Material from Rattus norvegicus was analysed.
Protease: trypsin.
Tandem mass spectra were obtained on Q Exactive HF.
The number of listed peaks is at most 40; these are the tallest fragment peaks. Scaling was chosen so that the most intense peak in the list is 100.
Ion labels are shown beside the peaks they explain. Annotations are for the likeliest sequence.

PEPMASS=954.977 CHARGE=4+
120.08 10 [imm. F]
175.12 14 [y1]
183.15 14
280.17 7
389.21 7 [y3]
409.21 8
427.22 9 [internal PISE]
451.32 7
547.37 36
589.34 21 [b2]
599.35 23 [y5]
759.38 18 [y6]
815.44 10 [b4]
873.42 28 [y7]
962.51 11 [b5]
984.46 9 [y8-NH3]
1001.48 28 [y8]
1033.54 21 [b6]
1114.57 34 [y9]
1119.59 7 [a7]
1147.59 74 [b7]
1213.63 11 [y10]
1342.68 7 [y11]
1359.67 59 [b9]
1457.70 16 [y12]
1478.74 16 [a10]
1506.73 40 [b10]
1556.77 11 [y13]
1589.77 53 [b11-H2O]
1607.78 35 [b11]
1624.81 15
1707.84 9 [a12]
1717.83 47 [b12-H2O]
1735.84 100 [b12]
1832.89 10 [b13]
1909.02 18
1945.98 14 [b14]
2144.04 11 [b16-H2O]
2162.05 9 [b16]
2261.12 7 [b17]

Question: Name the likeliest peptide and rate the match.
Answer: (+304.21)-FHPEFANPDFTQPISEVVDEVIQNC(+57.02)PIDVR
Confidence: 0.99
Other contenders: none found

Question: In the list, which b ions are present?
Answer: b2, b4, b5, b6, b7, b9, b10, b11, b12, b13, b14, b16 and b17.

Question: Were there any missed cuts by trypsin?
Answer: None present.